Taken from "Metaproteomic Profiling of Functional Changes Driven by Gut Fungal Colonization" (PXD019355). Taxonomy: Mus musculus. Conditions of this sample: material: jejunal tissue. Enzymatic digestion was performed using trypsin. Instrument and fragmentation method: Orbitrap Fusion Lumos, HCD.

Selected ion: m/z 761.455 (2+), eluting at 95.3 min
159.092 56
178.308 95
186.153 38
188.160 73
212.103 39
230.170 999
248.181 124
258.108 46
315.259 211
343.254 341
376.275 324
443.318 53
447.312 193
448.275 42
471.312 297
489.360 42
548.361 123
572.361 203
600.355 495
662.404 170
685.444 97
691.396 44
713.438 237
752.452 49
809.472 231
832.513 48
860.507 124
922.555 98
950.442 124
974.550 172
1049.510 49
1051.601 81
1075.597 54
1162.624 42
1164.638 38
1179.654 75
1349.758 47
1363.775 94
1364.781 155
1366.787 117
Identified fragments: 376.275 y1 +K(+229.16), 447.312 y2 +A, 548.361 y3 +T, 662.404 y4 +N, 809.472 y5 +F, 922.555 y6 +I, 1051.601 y7 +E, 1179.654 y8 +Q, 343.254 b1 +(+229.16)-L, 471.312 b2 +Q, 600.355 b3 +E, 713.438 b4 +I, 860.507 b5 +F, 974.550 b6 +N, 1075.597 b7 +T, 1162.624 y8-NH3, 315.259 a1, 443.318 a2, 572.361 a3, 685.444 a4, 832.513 a5, 752.452 prec-H2O²⁺, 258.108 int QE, 230.170 cleaved tag
Shortlist: {"(+229.16)-LQEIFNTAK(+229.16)": "99%"}
Modifications: a TMT 6/10/11-plex tag on the N-terminus and a TMT 6/10/11-plex tag on K9 | Formula: C64[13C]8H118N14[15N]2O19 | Share of listed intensity explained: 80% | Precursor neutral mass: 1520.895 Da | Residues whose order the peaks leave open: none